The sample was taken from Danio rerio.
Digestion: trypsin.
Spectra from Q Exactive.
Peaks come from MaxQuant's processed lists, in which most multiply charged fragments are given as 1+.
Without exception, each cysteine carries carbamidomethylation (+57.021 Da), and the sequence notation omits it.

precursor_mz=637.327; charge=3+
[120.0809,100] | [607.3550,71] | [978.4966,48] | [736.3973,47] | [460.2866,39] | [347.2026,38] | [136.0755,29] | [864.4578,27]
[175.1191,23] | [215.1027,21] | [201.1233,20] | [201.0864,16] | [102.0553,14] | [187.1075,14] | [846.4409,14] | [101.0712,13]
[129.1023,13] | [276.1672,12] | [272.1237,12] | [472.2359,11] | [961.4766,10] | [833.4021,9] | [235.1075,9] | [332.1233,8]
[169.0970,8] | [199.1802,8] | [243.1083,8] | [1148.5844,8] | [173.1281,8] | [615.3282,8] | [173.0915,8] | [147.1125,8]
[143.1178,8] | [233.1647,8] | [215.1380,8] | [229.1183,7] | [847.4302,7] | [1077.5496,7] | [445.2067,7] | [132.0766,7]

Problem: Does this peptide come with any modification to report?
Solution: No modification to report.

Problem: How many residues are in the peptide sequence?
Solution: It contains 17 residues.

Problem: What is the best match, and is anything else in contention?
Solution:
#1 VDFSLAEAVNQEFLATR	very high, 99%

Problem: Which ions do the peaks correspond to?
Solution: 120.0809 (imm. F); 607.3550 (y(5)); 978.4966 (y(8)); 736.3973 (y(6)); 460.2866 (y(4)); 347.2026 (y(3)); 864.4578 (y(7)); 175.1191 (y(1)); 215.1027 (b(2)); 201.1233 (internal-SL); 201.0864 (internal-AE); 102.0553 (imm. E); 187.1075 (a(2)); 846.4409 (y(7)-H2O); 101.0712 (imm. Q); 276.1672 (y(2)); 272.1237 (internal-AEA); 961.4766 (y(8)-NH3); 833.4021 (b(8)); 235.1075 (internal-FS); 243.1083 (internal-NQ); 173.1281 (internal-SL-CO); 173.0915 (internal-AT); 847.4302 (y(7)-NH3)